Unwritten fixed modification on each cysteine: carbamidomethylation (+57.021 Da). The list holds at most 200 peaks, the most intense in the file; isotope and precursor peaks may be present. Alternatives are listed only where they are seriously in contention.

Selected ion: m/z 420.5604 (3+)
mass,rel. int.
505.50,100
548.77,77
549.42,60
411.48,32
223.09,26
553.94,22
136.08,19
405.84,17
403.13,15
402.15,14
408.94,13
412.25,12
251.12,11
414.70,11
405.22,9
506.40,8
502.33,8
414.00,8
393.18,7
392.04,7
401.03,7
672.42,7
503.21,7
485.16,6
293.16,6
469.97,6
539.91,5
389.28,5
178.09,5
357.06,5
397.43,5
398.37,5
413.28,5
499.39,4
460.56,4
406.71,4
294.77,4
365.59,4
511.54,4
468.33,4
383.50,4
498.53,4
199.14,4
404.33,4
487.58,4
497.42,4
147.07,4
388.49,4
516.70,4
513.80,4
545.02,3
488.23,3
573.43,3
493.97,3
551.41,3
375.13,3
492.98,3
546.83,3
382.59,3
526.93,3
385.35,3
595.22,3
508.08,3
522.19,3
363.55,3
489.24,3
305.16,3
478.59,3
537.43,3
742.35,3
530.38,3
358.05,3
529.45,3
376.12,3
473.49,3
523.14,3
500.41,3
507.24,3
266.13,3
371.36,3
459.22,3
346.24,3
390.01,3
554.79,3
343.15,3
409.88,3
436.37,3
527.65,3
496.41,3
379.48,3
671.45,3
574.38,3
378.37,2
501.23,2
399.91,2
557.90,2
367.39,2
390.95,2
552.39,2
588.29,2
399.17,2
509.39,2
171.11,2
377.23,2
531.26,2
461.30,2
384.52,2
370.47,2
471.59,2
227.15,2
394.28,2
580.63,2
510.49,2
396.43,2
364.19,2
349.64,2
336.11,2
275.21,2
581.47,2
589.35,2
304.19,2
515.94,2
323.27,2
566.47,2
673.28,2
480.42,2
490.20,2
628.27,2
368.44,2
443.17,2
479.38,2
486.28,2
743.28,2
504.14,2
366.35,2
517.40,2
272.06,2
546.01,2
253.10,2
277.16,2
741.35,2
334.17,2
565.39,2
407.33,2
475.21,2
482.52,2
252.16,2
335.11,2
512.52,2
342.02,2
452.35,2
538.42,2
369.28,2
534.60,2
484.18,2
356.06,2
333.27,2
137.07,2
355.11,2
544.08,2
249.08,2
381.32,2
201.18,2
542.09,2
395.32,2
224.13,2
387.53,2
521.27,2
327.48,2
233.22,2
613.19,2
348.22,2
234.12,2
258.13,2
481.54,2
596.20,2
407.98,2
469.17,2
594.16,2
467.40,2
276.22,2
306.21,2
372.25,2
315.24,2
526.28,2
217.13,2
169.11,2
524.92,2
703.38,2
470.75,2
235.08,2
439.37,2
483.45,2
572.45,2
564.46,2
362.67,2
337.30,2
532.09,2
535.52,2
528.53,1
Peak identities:
147.07 → y1 +K
389.28 → y3 +LE
502.33 → y4 +L
672.42 → y6 +GL
405.22 → y7^2 +H
505.50 → y9^2 +AE
548.77 → y10^2 +S
251.12 → b2 +YS
588.29 → b5 +AEH
223.09 → a2
414.70 → precursor-H2O^3
136.08 → imm Y
673.28 → y6+i
Match: YSAEHGLLLEK [firm]
PTMs: none
Chemical formula: C57H90N14O18
Monoisotopic mass: 1258.6558 Da
Mass error: +2.9 ppm
Backbone bonds with an ion: 7 of 10
Measured neutral mass: 1258.659 Da
Cleavage: one end was not made by the enzyme
Residues whose order the peaks leave open: A3-E4, G6-L7, L9-E10

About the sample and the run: Experimental condition: run type: standard; material: synthetic tryptic peptide pool. Data were collected with CID fragmentation on Orbitrap Fusion ETD. Low-resolution MS/MS; allow 0.5 m/z on fragment masses. No biological sample was used; the peptides were synthesised.